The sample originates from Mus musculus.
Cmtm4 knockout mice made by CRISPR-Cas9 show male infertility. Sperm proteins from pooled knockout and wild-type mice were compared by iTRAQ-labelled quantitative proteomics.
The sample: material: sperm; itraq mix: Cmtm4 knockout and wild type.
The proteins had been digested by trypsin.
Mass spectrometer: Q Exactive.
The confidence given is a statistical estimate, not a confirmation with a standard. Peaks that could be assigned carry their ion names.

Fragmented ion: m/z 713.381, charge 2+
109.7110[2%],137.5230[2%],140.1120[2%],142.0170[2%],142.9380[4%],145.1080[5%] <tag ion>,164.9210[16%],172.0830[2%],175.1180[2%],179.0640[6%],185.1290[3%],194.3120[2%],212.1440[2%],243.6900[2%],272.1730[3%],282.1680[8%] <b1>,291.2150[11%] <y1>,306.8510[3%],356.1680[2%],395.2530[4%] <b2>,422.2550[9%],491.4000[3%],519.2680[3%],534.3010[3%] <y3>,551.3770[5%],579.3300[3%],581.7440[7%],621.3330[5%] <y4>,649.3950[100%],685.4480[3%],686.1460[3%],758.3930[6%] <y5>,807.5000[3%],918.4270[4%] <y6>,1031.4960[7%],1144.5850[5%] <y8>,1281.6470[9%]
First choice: [+144.1021]-HILC[+57.0215]HSNEK[+144.1021]
Assignment confidence: 99%
Other contenders: -
Modified residues: an iTRAQ 4-plex tag on the N-terminus, carbamidomethylation on C4 and an iTRAQ 4-plex tag on K9
Elemental formula: C55[13C]6H100N18[15N]2O17S
Neutral mass: 1424.747 Da